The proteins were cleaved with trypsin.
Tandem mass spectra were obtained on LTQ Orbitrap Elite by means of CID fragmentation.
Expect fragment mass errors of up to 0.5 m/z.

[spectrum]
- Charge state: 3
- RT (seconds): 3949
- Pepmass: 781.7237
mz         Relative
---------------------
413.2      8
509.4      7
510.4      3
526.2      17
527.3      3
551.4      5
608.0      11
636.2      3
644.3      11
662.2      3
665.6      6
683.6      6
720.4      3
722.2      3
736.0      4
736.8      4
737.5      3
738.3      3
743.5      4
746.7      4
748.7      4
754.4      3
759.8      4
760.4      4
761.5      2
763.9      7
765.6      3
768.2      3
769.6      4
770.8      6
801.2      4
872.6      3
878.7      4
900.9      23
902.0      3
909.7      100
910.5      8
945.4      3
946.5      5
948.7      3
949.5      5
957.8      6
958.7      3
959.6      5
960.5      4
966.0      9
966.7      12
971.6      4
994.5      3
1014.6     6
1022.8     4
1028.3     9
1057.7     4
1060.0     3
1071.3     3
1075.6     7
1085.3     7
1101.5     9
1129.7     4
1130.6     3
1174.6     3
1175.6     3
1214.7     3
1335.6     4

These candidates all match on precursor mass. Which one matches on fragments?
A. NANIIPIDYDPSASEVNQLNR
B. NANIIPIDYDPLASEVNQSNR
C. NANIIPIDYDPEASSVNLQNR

A. Compare the matched b and y ions: 16 for A, 12 for B and 14 for C.

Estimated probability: 0.99
Peak identities:
644.3  y5
743.5  y6
872.6  y7
959.6  y8
1214.7  y11
608.0  y11^2+
909.7  y16^2+
966.0  y17^2+
1022.8  y18^2+
413.2  b4
526.2  b5
1014.6  b9
1129.7  b10
1028.3  b19^2+
1101.5  a10
900.9  y16-17^2+ or y16-18^2+
527.3  b5 iso1
960.5  y8 iso1
1130.6  b10 iso1